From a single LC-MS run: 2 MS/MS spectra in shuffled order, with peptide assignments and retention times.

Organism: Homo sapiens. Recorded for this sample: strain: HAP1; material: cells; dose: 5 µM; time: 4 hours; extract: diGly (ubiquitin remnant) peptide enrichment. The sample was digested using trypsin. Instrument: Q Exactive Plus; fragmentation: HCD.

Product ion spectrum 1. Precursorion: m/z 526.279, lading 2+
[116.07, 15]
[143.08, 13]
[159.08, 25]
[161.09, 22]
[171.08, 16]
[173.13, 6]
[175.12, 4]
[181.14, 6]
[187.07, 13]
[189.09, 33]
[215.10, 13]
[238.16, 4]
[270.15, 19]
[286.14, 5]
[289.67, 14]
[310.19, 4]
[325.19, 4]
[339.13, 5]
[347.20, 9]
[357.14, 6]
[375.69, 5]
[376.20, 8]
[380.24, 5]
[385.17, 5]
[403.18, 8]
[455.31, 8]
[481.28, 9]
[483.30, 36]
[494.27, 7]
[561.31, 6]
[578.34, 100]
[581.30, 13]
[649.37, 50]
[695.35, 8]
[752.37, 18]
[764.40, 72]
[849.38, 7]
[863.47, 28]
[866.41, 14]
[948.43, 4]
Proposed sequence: STVDAPTAAGR(+6)
Posterior probability: 0.99
Labelled peaks:
[116.07, 15] <?>
[143.08, 13] <internal AA>
[159.08, 25] <internal DA-CO>
[161.09, 22] <a2>
[171.08, 16] <b2-H2O>
[173.13, 6] <?>
[175.12, 4] <?>
[181.14, 6] <y1>
[187.07, 13] <internal DA>
[189.09, 33] <b2>
[215.10, 13] <internal VD>
[238.16, 4] <y2>
[270.15, 19] <b3-H2O>
[286.14, 5] <internal VDA>
[289.67, 14] <y6++>
[310.19, 4] <?>
[325.19, 4] <y7++>
[339.13, 5] <?>
[347.20, 9] <?>
[357.14, 6] <?>
[375.69, 5] <?>
[376.20, 8] <?>
[380.24, 5] <y4>
[385.17, 5] <b4-H2O>
[403.18, 8] <b4>
[455.31, 8] <?>
[481.28, 9] <y5>
[483.30, 36] <?>
[494.27, 7] <?>
[561.31, 6] <y6-NH3>
[578.34, 100] <y6>
[581.30, 13] <?>
[649.37, 50] <y7>
[695.35, 8] <?>
[752.37, 18] <?>
[764.40, 72] <y8>
[849.38, 7] <?>
[863.47, 28] <y9>
[866.41, 14] <?>
[948.43, 4] <?>
RT: 23.2 min

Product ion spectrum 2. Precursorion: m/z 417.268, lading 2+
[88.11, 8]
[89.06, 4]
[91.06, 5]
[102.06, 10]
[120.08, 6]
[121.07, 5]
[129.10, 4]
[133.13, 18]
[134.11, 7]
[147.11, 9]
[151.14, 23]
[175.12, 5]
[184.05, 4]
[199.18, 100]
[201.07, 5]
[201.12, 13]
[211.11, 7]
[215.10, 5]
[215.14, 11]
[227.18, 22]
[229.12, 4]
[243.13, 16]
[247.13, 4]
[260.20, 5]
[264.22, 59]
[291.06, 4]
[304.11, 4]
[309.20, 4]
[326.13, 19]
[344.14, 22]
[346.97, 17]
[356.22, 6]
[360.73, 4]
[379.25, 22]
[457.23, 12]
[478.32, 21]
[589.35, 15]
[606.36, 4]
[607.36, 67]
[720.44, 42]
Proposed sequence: LLEVDLK(+4)
Posterior probability: 0.85
Other possibilities: ILEVDLK(+4), probability 0.10
Leucine and isoleucine cannot be told apart here.
Labelled peaks, taking the likeliest candidate:
[88.11, 8] <?>
[89.06, 4] <?>
[91.06, 5] <?>
[102.06, 10] <imm. E>
[120.08, 6] <?>
[121.07, 5] <?>
[129.10, 4] <?>
[133.13, 18] <y1-H2O>
[134.11, 7] <y1-NH3>
[147.11, 9] <?>
[151.14, 23] <y1>
[175.12, 5] <?>
[184.05, 4] <?>
[199.18, 100] <a2>
[201.07, 5] <?>
[201.12, 13] <internal EV-CO>
[211.11, 7] <internal EV-H2O>
[215.10, 5] <?>
[215.14, 11] <internal LE-CO>
[227.18, 22] <b2>
[229.12, 4] <internal EV>
[243.13, 16] <internal LE>
[247.13, 4] <?>
[260.20, 5] <?>
[264.22, 59] <y2>
[291.06, 4] <?>
[304.11, 4] <?>
[309.20, 4] <?>
[326.13, 19] <internal EVD-H2O>
[344.14, 22] <internal EVD>
[346.97, 17] <?>
[356.22, 6] <b3>
[360.73, 4] <y6++>
[379.25, 22] <y3>
[457.23, 12] <internal LEVD>
[478.32, 21] <y4>
[589.35, 15] <y5-H2O>
[606.36, 4] <?>
[607.36, 67] <y5>
[720.44, 42] <y6>
RT: 48.7 min